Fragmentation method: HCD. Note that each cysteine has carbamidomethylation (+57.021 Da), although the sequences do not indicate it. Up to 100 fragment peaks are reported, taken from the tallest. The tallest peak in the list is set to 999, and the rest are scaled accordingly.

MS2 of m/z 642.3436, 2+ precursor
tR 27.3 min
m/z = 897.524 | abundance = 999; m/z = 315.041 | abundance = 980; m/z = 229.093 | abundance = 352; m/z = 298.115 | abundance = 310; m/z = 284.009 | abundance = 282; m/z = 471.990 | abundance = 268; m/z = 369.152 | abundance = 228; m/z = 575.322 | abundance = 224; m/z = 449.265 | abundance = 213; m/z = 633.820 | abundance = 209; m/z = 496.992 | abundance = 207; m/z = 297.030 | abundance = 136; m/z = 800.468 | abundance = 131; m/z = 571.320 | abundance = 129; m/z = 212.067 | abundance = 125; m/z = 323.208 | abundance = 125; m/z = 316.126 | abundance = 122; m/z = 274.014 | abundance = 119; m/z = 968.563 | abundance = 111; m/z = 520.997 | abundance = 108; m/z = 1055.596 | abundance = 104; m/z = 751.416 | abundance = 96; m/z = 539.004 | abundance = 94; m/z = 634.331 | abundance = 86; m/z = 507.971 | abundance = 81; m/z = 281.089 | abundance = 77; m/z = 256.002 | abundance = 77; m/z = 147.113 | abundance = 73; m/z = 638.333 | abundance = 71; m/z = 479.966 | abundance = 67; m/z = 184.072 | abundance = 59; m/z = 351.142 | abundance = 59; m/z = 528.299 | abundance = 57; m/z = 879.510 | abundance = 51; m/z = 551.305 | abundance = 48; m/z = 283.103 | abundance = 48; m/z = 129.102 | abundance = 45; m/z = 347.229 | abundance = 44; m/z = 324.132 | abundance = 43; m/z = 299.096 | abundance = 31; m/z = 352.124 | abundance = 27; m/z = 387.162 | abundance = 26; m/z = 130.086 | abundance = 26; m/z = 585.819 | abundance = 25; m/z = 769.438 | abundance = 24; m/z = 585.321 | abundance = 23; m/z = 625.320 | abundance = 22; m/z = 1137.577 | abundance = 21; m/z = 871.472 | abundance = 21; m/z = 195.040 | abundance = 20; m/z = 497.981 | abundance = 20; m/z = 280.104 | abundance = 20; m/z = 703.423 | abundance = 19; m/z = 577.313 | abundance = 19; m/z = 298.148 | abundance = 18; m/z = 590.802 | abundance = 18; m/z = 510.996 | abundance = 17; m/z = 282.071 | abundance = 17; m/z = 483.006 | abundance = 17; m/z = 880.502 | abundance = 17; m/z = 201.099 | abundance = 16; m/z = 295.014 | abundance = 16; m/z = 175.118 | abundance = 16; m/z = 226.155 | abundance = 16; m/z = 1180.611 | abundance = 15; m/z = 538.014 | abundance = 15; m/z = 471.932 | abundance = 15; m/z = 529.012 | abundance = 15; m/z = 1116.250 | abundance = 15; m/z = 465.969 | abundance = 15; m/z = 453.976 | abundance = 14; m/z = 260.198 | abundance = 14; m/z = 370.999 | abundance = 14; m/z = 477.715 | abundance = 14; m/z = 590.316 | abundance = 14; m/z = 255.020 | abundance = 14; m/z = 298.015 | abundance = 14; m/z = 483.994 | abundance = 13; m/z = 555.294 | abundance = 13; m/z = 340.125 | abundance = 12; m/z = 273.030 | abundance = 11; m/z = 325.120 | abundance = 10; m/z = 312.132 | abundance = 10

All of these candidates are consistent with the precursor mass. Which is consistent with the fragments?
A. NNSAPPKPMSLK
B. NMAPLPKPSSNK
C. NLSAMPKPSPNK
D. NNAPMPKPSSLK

Selected: A, NNSAPPKPMSLK. Matched b and y ion counts: 16 for A, 3 for B, 3 for C and 8 for D.

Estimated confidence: 99%
Marked peaks: 129.102 is y1-H2O, 130.086 is y1-NH3, 147.113 is y1, 201.099 is a2, 212.067 is b2-NH3, 226.155 is PK internal, 229.093 is b2, 260.198 is y2, 298.115 is b3-H2O, 299.096 is b3-NH3, 316.126 is b3, 323.208 is PPK internal, 347.229 is y3, 369.152 is b4-H2O, 387.162 is b4, 449.265 is y8++, 528.299 is y10++, 551.305 is PPKPM internal, 575.322 is y5, 585.321 is y11++, 585.819 is y11++ iso1, 638.333 is PPKPMS internal, 703.423 is y6, 800.468 is y7, 879.510 is y8-H2O, 880.502 is y8-NH3, 897.524 is y8, 968.563 is y9, 1055.596 is y10, 1137.577 is b11